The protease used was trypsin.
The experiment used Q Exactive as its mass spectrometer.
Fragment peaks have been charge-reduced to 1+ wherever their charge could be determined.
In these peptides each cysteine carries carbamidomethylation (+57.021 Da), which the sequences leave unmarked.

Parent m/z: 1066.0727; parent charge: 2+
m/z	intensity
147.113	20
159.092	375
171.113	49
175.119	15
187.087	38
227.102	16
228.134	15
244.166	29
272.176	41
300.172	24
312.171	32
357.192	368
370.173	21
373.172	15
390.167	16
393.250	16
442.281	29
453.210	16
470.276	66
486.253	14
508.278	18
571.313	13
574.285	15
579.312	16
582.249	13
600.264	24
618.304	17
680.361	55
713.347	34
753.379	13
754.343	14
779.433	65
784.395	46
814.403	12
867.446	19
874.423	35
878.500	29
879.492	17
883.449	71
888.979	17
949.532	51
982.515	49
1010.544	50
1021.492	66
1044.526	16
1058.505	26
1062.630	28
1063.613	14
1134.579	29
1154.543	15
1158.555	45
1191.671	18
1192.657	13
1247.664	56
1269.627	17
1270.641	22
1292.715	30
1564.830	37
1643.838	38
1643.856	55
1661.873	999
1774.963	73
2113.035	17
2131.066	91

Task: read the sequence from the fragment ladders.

Converting the precursor at m/z 1066.0727 (2+) to neutral mass gives 2130.131 Da.

Starting from water plus a proton (19.018), the y series reads from the C-terminus:
y1 147.113: +128.095 = K
y3 393.250: +246.137 = a gap (could be F + V, in either order)
y4 508.278: +115.028 = D
y5 579.312: +71.034 = A
y6 680.361: +101.049 = T
y7 779.433: +99.072 = V
y8 878.500: +99.067 = V
y9 949.532: +71.032 = A
y10 1062.630: +113.098 = L/I
y11 1191.671: +129.041 = E
y12 1292.715: +101.044 = T
y 1564.830: +272.115 = a gap that this step does not resolve
y 1661.873: +97.043 = P
y 1774.963: +113.090 = L/I
From the final y ion to the whole peptide (MH+): 356.18 = a gap that this step does not resolve

b ions read from the N-terminal end; the starting point is a proton (1.007):
b2 171.113: +170.106 = a gap (could be A + V, or G + L/I, in either order)
b3 357.192: +186.079 = W
b4 470.276: +113.084 = L/I

Partial sequence: <170.106>WLP<272.115>TELAVVTAD<246.137>K. L = Leu or Ile.

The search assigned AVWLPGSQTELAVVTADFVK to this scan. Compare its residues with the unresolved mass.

Gap 170.106 -> AV (170.106)
Gap 272.115 -> GSQ (272.112)
Gap 246.137 -> FV (246.137)
Calculated mass 2130.136 Da; observed 2130.131 Da.

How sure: 99%
Interpreted peaks: {"y1": 147.113, "immonium W": 159.092, "b2": 171.113, "int WL-CO": 272.176, "int WL": 300.172, "b3": 357.192, "int PGSQ": 370.173, "y3": 393.250, "a4": 442.281, "b4": 470.276, "y4": 508.278, "y5": 579.312, "int PGSQTE": 600.264, "y6": 680.361, "y7": 779.433, "y8": 878.500, "y9": 949.532, "y10": 1062.630, "y11": 1191.671, "y12": 1292.715, "y15": 1564.830, "y16-H2O": 1643.856, "y16": 1661.873, "y17": 1774.963}